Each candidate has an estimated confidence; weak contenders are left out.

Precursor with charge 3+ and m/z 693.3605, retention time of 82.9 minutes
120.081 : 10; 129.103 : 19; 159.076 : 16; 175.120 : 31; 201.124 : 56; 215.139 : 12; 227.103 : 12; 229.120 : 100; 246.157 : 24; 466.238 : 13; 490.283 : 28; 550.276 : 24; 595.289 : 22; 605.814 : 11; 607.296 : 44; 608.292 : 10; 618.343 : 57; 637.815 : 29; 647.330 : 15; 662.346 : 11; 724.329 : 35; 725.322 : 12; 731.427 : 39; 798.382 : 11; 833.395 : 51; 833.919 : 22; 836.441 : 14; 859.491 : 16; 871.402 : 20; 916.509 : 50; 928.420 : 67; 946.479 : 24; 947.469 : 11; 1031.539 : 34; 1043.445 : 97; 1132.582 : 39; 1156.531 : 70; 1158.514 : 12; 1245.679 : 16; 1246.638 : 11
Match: (cam)-IHNANPELTDGQIQAMLR
ID confidence: 35%
Other possibilities: IHNANPE(cam)LTDGQIQAMLR - 30%; IH(cam)NANPELTDGQIQAMLR - 25%
Taxon: Homo sapiens
Observed mass: 2077.060 Da
Fragment matches (best match): y(1) at 175.120 | y(4) at 490.283 | b(5) at 607.296 | y(5) at 618.343 | y(6) at 731.427 | b(7) at 833.395 | y(7) at 859.491 | y(8) at 916.509 | b(8) at 946.479 | y(9) at 1031.539 | y(10) at 1132.582 | y(11) at 1245.679

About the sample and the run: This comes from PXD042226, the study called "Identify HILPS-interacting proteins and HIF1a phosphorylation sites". In terms of species, the sample is from Homo sapiens. The sample: material: RNA pull-down eluate; treatment: bait: biotinylated sense HILPS RNA. Digested with trypsin. Precursors were fragmented using HCD; instrument: Q Exactive.